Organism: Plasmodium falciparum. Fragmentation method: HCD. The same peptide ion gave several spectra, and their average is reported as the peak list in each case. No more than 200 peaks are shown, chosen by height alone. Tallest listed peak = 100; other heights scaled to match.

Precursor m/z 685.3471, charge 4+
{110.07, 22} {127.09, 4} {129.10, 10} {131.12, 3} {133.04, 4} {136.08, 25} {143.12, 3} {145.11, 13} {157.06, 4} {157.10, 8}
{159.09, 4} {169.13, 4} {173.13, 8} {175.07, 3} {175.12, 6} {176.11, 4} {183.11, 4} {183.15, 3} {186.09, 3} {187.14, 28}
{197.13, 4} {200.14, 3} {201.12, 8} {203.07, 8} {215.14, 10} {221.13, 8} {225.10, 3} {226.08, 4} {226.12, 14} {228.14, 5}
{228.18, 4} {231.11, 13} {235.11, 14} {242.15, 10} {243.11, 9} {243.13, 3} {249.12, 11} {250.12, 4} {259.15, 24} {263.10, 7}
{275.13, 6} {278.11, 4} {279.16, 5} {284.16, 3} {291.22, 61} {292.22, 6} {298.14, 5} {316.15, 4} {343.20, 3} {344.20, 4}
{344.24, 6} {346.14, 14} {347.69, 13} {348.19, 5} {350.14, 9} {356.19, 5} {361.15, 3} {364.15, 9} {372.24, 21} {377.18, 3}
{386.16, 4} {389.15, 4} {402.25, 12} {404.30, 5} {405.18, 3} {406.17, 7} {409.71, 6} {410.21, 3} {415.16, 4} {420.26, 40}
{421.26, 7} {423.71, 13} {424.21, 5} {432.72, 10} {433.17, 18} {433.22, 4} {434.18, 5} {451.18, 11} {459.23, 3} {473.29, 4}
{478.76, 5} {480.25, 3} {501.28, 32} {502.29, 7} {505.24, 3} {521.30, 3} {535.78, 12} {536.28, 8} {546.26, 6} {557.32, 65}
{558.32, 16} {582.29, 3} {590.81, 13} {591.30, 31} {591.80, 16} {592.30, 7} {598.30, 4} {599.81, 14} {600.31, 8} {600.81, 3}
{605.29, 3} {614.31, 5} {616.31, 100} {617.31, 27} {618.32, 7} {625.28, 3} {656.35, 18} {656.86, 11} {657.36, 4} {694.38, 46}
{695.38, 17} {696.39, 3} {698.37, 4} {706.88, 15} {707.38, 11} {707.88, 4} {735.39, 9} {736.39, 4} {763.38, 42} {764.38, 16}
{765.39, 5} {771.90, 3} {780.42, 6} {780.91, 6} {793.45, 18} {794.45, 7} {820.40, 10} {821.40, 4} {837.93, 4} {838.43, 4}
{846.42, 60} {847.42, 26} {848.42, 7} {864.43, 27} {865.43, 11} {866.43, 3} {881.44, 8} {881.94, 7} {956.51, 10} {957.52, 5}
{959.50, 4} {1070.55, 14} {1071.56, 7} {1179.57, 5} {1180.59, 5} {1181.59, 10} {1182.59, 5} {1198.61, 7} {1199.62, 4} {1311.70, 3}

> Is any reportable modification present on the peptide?
Yes, the peptide carries an iTRAQ 4-plex tag on the N-terminus and an iTRAQ 4-plex tag on K20.

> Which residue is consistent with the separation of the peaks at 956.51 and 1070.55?
They sit 114.04 apart, and that matches asparagine (N) (residue mass 114.04).

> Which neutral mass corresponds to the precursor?
From (m/z − 1.00728) × 4 we get 2737.359 Da.

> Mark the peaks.
imm(H)	110.07
imm(Y)	136.08
cleaved tag	145.11
int IS-28	173.13
int SD-28	175.07
int IS-18	183.11
int TI-28	187.14
int TI-18	197.13
int IS	201.12
int SD	203.07
int TI	215.14
int FT-28	221.13
int FT-18	231.11
int DF-28	235.11
int IQ	242.15
int QN	243.11
int IE	243.13
int FT	249.12
int NY-28	250.12
b1	259.15
int DF	263.10
int HH	275.13
int NY	278.11
y3^2+	279.16
y1	291.22
y1 isotope	292.22
int ISD-18	298.14
int ISD	316.15
int TIQ	343.20
a2	344.24
int DFT-18	346.14
y4^2+	347.69
y4^2+ isotope	348.19
int SDF	350.14
int IQN	356.19
int DFT	364.15
b2	372.24
int NYV	377.18
y2-18	402.25
int QNY	406.17
y2	420.26
y2 isotope	421.26
int SDFT	451.18
a3	473.29
y6^2+	478.76
b3	501.28
b3 isotope	502.29
int QNYV	505.24
y7^2+	535.78
y7^2+ isotope	536.28
y3	557.32
y3 isotope	558.32
y8-18^2+	590.81
y8-17^2+	591.30
y8-17^2+ isotope	591.80
y8-17^2+ 2nd isotope	592.30
b4-18	598.30
y8^2+	599.81
y8^2+ isotope	600.31
y8^2+ 2nd isotope	600.81
b4	616.31
b4 isotope	617.31
b4 2nd isotope	618.32
y9^2+	656.35
y9^2+ isotope	656.86
y9^2+ 2nd isotope	657.36
y4	694.38
y4 isotope	695.38
y4 2nd isotope	696.39
y10-17^2+	698.37
y10^2+	706.88
y10^2+ isotope	707.38
y10^2+ 2nd isotope	707.88
a5	735.39
a5 isotope	736.39
b5	763.38
b5 isotope	764.38
b5 2nd isotope	765.39
y11-17^2+	771.90
y11^2+	780.42
y11^2+ isotope	780.91
y5	793.45
y5 isotope	794.45
y12^2+	837.93
y12^2+ isotope	838.43
b6-18	846.42
b6-18 isotope	847.42
b6-18 2nd isotope	848.42
b6	864.43
b6 isotope	865.43
b6 2nd isotope	866.43
y13^2+	881.44
y13^2+ isotope	881.94
y6	956.51
y6 isotope	957.52
b7-18	959.50
y7	1070.55
y7 isotope	1071.56
b9	1179.57
b9 isotope	1180.59
y8-17	1181.59
y8-17 isotope	1182.59
y8	1198.61
y8 isotope	1199.62
y9	1311.70

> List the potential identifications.
(+144.10)-NIEDFTISDFTIQNYVHHEK(+144.10), confident, 99%

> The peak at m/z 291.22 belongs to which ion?
m/z 291.22 is identified as y1, representing the last residue (K), charge 1+.

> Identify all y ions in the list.
y1, y2, y3, y4, y5, y6, y7, y8, y9, y10, y11, y12 and y13.

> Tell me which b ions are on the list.
b1, b2, b3, b4, b5, b6 and b9.